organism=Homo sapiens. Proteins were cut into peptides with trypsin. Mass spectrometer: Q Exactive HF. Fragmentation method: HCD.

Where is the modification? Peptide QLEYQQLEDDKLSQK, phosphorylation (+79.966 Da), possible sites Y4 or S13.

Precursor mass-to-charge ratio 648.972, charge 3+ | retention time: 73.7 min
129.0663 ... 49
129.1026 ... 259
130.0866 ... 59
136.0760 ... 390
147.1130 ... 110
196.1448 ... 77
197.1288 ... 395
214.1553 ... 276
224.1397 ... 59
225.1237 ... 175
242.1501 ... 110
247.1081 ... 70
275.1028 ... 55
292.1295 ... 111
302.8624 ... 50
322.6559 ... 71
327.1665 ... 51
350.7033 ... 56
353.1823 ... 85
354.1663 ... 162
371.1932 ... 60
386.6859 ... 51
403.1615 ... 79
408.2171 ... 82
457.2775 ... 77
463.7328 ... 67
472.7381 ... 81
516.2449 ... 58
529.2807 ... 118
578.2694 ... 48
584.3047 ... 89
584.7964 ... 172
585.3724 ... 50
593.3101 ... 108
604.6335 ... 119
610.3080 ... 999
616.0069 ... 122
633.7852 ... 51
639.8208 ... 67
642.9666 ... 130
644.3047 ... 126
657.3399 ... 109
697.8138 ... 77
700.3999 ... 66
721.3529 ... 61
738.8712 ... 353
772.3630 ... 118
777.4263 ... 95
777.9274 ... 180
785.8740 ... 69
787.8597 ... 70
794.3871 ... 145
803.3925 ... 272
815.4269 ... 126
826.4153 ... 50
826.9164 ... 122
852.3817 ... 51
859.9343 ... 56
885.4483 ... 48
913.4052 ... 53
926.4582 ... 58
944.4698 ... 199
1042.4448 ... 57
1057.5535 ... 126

Evidence: y9²⁺ at 578.2694, y7 at 913.4052 and y8 at 1042.4448. Fits S13. Does not fit Y4. It is on S13, making the peptide QLEYQQLEDDKLS(ph)QK.

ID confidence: firm, 99%
Fragment assignments: 129.10 (y1-H2O) | 130.09 (y1-NH3) | 136.08 (immonium Y) | 147.11 (y1) | 214.16 (a2) | 224.14 (b2-H2O) | 225.12 (b2-NH3) | 242.15 (b2) | 292.13 (internal YQ) | 350.70 (y6-H3PO4²⁺) | 353.18 (b3-H2O) | 354.17 (b3-NH3) | 371.19 (b3) | 408.22 (y7-H3PO4²⁺) | 457.28 (y4-H3PO4) | 472.74 (y8-H3PO4²⁺) | 516.24 (b4-H2O) | 529.28 (y9-H3PO4²⁺) | 578.27 (y9²⁺) | 585.37 (y5-H3PO4) | 593.31 (y10-H3PO4²⁺) | 633.79 (y10-NH3²⁺) | 642.97 (precursor-H2O³⁺) | 644.30 (b5-H2O) | 657.34 (y11-H3PO4²⁺) | 697.81 (y11-NH3²⁺) | 700.40 (y6-H3PO4) | 738.87 (y12-H3PO4²⁺) | 772.36 (b6-H2O) | 787.86 (y12²⁺) | 803.39 (y13-H3PO4²⁺) | 815.43 (y7-H3PO4) | 852.38 (y13²⁺) | 859.93 (y14-H3PO4²⁺) | 885.45 (b7-H2O) | 913.41 (y7) | 944.47 (y8-H3PO4) | 1042.44 (y8) | 1057.55 (y9-H3PO4)